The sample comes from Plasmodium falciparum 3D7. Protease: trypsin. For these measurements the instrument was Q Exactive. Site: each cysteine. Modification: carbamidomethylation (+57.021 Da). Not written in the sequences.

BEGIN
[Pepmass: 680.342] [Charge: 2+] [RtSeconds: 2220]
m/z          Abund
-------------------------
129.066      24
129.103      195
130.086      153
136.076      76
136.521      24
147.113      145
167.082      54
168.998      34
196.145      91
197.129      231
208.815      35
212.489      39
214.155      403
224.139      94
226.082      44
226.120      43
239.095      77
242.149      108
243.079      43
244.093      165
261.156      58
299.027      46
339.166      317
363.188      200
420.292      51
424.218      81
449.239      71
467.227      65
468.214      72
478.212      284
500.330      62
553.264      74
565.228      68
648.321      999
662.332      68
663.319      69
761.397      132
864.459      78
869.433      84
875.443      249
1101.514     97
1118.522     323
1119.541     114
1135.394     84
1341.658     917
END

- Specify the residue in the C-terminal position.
  Lysine [K].

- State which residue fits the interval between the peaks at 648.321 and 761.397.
  It works out to 113.076, which fits leucine or isoleucine (L/I) (residue mass 113.084).

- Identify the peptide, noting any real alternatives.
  {"QLNENIGIDSEK": 0.99}

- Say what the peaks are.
  y1-H2O+ at 129.103, y1-NH3+ at 130.086, y1+ at 147.113, a2+ at 214.155, b2-H2O+ at 224.139, int NE-H2O at 226.082, b2+ at 242.149, int NE at 244.093, b3-NH3+ at 339.166, y3+ at 363.188, b4-H2O+ at 467.227, b4-NH3+ at 468.214, y4+ at 478.212, y6+ at 648.321, y7+ at 761.397, b8-H2O+ at 864.459, y8+ at 875.443, y10-NH3+ at 1101.514, y10+ at 1118.522

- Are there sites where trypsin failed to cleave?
  Missed cleavages: none.

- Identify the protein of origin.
  LETM1-like protein, putative (PF3D7_0417300, Q8I1R5), residues 440 to 451.

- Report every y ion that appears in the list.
  y1, y3, y4, y6, y7, y8 and y10.

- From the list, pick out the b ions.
  b2.